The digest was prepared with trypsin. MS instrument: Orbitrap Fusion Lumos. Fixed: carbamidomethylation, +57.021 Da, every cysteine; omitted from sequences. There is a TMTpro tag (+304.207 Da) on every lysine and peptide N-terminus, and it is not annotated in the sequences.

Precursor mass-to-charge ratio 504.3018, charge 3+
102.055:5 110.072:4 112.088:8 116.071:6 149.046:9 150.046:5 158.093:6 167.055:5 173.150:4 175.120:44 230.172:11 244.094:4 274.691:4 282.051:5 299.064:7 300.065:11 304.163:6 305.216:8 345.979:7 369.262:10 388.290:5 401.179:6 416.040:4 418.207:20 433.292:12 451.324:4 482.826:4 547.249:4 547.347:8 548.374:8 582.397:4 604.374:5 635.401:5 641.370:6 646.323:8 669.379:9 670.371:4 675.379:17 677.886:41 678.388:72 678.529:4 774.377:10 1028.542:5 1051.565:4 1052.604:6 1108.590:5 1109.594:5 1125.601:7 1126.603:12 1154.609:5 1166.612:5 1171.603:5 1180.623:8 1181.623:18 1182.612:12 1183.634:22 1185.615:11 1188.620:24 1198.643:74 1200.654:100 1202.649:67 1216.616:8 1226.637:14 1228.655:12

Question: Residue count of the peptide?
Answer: Peptide length = 7 residues.

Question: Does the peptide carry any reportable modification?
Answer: No, none to report.

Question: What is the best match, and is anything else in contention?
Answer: KQVENER
Confidence: 0.99

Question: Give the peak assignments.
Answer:
175.120 → y1
418.207 → y3
433.292 → b2 2+
369.262 → b1 2+
774.377 → y6
305.216 → cleaved tag
547.347 → b4 2+
112.088 → Imm-R-NH3
646.323 → y5
401.179 → y3-NH3
158.093 → y1-NH3
304.163 → y2
102.055 → Imm-E
604.374 → b5 2+
547.249 → y4
482.826 → b3 2+

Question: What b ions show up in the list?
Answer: b1, b2, b3, b4 and b5.

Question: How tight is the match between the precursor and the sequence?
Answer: Taking 504.2993 as the calculated m/z, the error equals +5.0 ppm.

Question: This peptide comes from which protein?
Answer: Pinin (Pnn, O35691), residues 185 to 191.